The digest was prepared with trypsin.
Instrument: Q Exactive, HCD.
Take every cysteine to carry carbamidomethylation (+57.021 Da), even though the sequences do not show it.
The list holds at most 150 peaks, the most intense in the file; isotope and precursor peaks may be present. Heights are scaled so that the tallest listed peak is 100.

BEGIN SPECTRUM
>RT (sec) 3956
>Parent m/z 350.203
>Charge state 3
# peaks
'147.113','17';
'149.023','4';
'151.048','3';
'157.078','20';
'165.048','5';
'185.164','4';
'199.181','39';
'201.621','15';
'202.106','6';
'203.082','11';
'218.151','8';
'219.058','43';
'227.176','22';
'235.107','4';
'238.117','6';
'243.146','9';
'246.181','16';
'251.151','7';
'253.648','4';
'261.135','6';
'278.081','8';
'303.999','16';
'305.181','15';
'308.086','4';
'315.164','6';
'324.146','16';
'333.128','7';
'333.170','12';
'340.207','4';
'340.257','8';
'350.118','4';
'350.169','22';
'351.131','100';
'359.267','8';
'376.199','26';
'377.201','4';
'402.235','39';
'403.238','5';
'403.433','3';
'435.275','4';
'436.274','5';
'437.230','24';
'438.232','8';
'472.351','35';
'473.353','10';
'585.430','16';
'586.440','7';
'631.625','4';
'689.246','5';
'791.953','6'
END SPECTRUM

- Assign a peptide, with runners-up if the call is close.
  WHIPIPSAK (prob. 0.99)

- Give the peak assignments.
    147.113 y1
  218.151 y2
  305.181 y3
  402.235 y4
  201.621 y4²⁺
  324.146 b2
  437.230 b3
  403.238 y4 13C
  438.232 b3 13C

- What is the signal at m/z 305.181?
  The m/z 305.181 peak is y3, meaning the last 3 residues (SAK), charge 1+.

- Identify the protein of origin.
  Transmembrane protein 87A (TMEM87A, A0AAA9TJA9), residues 42 to 50.

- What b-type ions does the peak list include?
  b2 and b3.